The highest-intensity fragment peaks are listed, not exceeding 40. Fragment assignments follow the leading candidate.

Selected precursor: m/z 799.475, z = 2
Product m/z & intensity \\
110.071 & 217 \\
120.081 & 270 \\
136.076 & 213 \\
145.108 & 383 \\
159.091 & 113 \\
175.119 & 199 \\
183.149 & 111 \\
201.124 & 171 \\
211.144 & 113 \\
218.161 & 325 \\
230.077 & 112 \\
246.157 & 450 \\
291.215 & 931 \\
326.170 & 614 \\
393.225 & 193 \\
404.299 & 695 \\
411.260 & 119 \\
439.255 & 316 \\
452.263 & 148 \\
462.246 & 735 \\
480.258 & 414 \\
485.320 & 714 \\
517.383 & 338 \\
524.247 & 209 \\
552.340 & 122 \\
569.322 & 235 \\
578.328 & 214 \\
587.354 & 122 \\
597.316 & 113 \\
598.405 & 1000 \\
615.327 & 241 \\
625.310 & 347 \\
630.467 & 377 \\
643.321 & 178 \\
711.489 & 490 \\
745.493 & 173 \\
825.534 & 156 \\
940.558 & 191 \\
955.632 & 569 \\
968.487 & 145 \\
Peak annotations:
y1 +K(+144.10) 291.22
y2 +L 404.30
y3 +L 517.38
y4 +L 630.47
y5 +D 745.49
y7 +PL 955.63
b1 +(+144.10)-T 246.16
b2 +F 393.23
b3 +S 480.26
b4 +Y 643.32
b7 +PLD 968.49
b3-H2O 462.25
b4-H2O 625.31
a1 218.16
a3 452.26
a4 615.33
int PL-CO 183.15
int PL 211.14
int PLD 326.17
int PLDL 439.26
int PLDLL 552.34
imm(F) 120.08
imm(Y) 136.08
cleaved tag 145.11
Candidate sequences:
  (+144.10)-TFSYPLDLLLK(+144.10): 99%
Modified residues: an iTRAQ 4-plex tag on the N-terminus and an iTRAQ 4-plex tag on K11 | Molecular formula: C72[13C]6H124N14[15N]2O19 | Matched intensity: 66% | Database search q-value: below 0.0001 | Source protein: Trafficking protein particle complex subunit 4 (Trappc4, Q9ES56) | Protein positions: 31-41

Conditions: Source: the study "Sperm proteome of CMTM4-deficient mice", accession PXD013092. Species of origin: Mus musculus. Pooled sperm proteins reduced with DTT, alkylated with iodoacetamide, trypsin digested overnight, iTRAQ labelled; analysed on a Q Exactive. Conditions of this sample: material: sperm; itraq mix: Cmtm4 knockout and wild type. Digestion was done with trypsin. The measurements were made on Q Exactive.